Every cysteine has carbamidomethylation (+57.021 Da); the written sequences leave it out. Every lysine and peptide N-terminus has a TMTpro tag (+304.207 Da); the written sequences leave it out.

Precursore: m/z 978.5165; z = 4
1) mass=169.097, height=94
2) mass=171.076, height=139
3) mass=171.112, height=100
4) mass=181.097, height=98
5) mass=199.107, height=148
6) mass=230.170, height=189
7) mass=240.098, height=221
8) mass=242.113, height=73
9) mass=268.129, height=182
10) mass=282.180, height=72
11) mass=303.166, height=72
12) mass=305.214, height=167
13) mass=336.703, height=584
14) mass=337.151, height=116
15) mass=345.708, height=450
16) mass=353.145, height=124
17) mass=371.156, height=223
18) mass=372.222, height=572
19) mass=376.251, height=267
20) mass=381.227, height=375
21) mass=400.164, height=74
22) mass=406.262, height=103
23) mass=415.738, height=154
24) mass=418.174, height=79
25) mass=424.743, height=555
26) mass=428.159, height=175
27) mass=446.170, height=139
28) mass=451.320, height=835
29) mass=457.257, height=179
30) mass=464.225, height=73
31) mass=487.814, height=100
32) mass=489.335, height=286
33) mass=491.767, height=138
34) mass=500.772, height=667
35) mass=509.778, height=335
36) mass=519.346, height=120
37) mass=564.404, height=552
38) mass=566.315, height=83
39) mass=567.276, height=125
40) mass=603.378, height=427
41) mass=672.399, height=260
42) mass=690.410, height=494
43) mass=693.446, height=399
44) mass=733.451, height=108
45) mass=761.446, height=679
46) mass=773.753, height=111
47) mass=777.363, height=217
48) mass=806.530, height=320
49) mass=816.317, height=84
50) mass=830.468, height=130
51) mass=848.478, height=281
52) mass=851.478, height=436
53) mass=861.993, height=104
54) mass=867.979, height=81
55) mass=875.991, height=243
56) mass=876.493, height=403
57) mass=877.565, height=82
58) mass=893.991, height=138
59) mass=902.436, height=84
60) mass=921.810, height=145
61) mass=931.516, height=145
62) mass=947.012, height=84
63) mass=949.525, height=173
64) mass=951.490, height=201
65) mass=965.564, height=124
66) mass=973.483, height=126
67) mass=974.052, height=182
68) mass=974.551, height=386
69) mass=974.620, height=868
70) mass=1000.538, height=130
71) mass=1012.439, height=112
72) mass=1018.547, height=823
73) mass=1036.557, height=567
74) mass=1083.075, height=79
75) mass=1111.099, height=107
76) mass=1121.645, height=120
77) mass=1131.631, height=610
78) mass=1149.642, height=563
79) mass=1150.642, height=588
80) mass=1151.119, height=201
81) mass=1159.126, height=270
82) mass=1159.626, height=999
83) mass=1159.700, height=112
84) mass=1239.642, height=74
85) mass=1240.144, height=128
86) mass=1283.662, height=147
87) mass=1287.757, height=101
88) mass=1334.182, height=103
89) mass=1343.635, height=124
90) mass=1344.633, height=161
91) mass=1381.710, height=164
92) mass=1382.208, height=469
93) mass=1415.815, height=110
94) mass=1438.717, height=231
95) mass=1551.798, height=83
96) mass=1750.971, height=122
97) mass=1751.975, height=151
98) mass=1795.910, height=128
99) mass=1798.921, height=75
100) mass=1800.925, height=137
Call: ALNSASTSLPTSCPGSEPVPTHQQGQPALELK - 0.99
Mods: only the fixed ones
Elemental formula: C156[13C]14H278N42[15N]4O56S
Theoretical neutral mass: 3910.0392 Da
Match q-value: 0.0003
Protein: Transforming acidic coiled-coil-containing protein 3 (TACC3, Q9Y6A5)
Residues: 490-521
Residues whose order the peaks leave open: P10-C13, P14-E17, P18-V19, P20-H22, G25-Q26
Labelled peaks: 974.620 y6 | 451.320 y1 | 1018.547 b8-H2O | 761.446 b5 | 1131.631 b9-H2O | 1150.642 b9 iso1 | 1036.557 b8 | 1149.642 b9 | 564.404 y2 | 690.410 b4 | 1382.208 y23²⁺ iso1 | 603.378 b3 | 876.493 y13²⁺ iso1 | 693.446 y3 | 974.551 y15²⁺ iso1 | 806.530 y4 | 489.335 b2 | 848.478 b6 | 1159.126 y19²⁺ | 376.251 b1 | 672.399 b4-H2O | 875.991 y13²⁺ | 371.156 PGSE internal | 974.052 y15²⁺ | 949.525 b7 | 305.214 tag ion | 1381.710 y23²⁺ | 1751.975 y13 iso1 | 199.107 PT internal | 931.516 b7-H2O | 446.170 PTSC internal | 830.468 b6-H2O | 567.276 PGSEPV internal | 1750.971 y13 | 1121.645 a9 | 1159.700 y8 | 1415.815 y10 | 733.451 a5 | 1287.757 y9 | 487.814 y6²⁺ | 171.112 PT-CO internal | 181.097 PT-H2O internal | 169.097 PA internal | 877.565 y5 | 242.113 PGS internal | 464.225 PTHQ internal | 282.180 PAL internal

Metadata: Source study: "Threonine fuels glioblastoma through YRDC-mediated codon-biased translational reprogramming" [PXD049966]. Source species: Homo sapiens. For digestion, trypsin was used. The instrument in this experiment was Orbitrap Fusion Lumos; ions were fragmented by HCD.